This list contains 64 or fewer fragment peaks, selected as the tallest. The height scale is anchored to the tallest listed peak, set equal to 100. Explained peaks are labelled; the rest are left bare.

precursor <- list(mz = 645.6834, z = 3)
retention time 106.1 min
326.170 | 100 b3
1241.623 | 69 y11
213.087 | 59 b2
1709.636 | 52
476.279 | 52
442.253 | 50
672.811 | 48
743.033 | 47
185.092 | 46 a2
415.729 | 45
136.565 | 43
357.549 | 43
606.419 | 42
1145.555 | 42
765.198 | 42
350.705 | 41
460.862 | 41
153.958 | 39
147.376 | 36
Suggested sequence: DPLLVGVPSSDNPFRPPK, probability 0.60; or other, probability 0.40
Precursor neutral mass: 1934.028 Da

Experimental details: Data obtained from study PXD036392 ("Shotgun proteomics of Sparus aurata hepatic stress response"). Derived from Sparus aurata. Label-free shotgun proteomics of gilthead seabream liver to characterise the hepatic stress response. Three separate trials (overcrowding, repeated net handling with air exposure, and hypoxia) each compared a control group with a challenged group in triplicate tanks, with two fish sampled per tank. Experimental condition: material: liver; trial: overcrowding; time: 54 days. Peptides were produced with trypsin as the protease. The instrument was Q Exactive.